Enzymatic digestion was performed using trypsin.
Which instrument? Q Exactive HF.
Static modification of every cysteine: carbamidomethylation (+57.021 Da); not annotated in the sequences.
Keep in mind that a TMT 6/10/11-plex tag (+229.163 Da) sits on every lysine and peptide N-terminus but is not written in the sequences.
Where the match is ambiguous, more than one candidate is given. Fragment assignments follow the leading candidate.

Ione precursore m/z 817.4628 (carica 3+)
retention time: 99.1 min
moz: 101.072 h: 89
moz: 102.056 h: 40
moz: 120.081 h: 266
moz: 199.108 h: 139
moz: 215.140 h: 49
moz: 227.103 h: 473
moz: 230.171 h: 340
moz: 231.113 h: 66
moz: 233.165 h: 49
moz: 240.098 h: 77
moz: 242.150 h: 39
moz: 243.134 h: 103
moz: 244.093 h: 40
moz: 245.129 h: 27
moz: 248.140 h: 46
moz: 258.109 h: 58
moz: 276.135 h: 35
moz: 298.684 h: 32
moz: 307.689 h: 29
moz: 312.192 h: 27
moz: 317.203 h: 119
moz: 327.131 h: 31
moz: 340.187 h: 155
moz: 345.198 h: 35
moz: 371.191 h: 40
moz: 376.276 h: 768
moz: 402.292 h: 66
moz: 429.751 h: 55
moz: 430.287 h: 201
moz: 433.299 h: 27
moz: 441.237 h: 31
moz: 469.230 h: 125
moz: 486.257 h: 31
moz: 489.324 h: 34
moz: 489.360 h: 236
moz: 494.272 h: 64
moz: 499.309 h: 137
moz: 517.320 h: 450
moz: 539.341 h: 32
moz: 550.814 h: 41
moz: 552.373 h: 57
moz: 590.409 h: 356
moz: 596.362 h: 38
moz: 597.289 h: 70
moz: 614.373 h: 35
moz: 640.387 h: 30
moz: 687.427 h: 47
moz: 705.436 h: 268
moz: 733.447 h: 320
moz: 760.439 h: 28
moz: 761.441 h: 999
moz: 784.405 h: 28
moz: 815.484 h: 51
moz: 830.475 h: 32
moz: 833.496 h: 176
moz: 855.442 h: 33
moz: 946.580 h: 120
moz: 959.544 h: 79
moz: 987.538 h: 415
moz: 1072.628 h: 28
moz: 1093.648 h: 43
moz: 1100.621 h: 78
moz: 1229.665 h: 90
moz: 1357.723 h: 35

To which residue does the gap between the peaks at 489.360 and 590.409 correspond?
The step is 101.049; threonine (T) has residue mass 101.048 and matches it.

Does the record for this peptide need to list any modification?
The answer is no.

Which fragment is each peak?
ion	m/z
y_1 +K	376.28
y_2 +I	489.36
y_3 +T	590.41
y_4 +D	705.44
y_5 +Q	833.50
y_6 +L	946.58
y_7 +F	1093.65
b_1 +S	317.20
b_2 +I	430.29
b_3 +S	517.32
b_4 +P	614.37
b_5 +F	761.44
b_7 +PE	987.54
b_8 +L	1100.62
b_9 +E	1229.67
b_10 +Q	1357.72
y_4-18	687.43
y_5-18	815.48
b_3-18	499.31
b_4-18	596.36
a_2	402.29
a_3	489.32
a_5	733.45
a_7	959.54
a_8	1072.63
int PE-28	199.11
int TI	215.14
int PE	227.10
int EQ-18	240.10
int LQ	242.15
int EL	243.13
int QD	244.09
int PF	245.13
int QF-28	248.14
int EQ	258.11
int QF	276.14
int PEL	340.19
int LEQ	371.19
int PELE	469.23
int PELEQ	597.29
imm Q	101.07
imm E	102.06
imm F	120.08
whole tag	230.17

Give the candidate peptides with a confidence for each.
SISPFPELEQFLQDTIK
Probability correct: 99%
Alternative assignments: -

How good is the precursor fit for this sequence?
The theoretical m/z is 817.4576, which gives an error of +6.3 ppm.

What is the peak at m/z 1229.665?
What appears at m/z 1229.665 is b_9, namely the first 9 residues (SISPFPELE), charge 1+.